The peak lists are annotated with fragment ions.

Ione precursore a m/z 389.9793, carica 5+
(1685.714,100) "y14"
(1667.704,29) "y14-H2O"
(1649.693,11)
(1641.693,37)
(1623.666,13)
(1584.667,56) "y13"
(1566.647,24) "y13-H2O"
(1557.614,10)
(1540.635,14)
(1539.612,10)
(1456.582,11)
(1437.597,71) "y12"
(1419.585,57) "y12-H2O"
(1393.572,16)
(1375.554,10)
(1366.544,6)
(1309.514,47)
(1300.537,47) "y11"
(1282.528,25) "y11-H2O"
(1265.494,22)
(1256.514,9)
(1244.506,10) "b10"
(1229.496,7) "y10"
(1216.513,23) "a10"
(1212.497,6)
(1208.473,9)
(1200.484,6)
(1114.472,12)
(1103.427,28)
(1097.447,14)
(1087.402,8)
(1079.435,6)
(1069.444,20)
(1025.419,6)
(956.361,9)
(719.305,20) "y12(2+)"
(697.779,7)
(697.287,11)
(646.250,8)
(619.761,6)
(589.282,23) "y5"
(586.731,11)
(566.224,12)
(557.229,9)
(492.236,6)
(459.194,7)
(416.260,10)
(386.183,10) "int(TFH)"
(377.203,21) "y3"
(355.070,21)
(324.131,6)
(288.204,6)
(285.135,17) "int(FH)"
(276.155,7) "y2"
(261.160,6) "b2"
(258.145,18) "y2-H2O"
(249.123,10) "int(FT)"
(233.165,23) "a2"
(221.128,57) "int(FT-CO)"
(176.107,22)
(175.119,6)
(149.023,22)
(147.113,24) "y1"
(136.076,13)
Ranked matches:
* LFTFHADIC[+57.0215]TLPDTEK and a calcium ion in place of two protons (+37.947 Da), position not fixed by the fragments, 90%
Source protein: Albumin (ALB, P02769) | Species: Bos taurus | Neutral mass: 1944.860 Da

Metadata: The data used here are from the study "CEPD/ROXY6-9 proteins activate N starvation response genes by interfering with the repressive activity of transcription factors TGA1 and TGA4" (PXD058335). The specimen is from Arabidopsis thaliana. Conditions of this sample: strain: Col-0; material: root; treatment: biotin 150 µM, 1 h; extract: streptavidin pull-down of biotinylated proteins. Protein cleavage by trypsin. For these measurements the instrument was Q Exactive HF. These are deconvoluted peaks, so an ion of higher charge, the precursor included, can appear at its 1+ m/z.